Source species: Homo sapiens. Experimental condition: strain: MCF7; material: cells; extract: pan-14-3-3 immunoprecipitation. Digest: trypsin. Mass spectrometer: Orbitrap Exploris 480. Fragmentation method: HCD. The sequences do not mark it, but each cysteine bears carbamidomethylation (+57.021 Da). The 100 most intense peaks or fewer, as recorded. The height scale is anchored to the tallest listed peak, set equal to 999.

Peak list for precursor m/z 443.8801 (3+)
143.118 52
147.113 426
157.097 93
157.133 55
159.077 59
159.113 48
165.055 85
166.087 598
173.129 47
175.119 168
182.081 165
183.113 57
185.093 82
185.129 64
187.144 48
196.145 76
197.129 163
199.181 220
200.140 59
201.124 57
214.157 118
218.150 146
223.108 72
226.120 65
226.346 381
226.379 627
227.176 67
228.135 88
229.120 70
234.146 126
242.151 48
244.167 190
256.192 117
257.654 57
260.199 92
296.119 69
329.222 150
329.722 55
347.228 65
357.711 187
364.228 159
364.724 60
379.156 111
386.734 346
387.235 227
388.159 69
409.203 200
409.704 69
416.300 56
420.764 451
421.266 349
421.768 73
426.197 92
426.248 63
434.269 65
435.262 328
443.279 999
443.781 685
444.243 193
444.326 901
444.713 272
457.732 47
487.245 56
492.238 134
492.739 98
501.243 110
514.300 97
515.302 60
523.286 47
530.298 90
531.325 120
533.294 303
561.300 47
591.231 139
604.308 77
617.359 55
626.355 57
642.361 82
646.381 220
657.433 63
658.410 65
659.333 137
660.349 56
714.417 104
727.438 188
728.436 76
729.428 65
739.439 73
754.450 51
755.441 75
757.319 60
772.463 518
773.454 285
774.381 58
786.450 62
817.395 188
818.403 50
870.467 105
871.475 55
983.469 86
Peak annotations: y1 166.087 | b2 227.176 | b3 364.228 | b7 817.395 | b7 2+ 409.203 | b8 2+ 457.732 | b9 2+ 501.243 | b9-H2O 983.469 | b9-H2O 2+ 492.238 | a2 199.181 | b7 2+ isotope 409.704 | b9-H2O 2+ isotope 492.739 | b7 isotope 818.403
Sequence: LIHNSHDPSYF
Est. probability: 0.98
Not ruled out: none close
Molecular formula: C61H84N16O18 | Theoretical neutral mass: 1328.6149 Da | Error: +2.6 ppm | Share of listed intensity explained: 13% | Backbone bonds with an ion: 6 of 10 | Organism: Homo sapiens | Neutral mass: 1328.618 Da | Order not fixed by the main ion series: N4-D7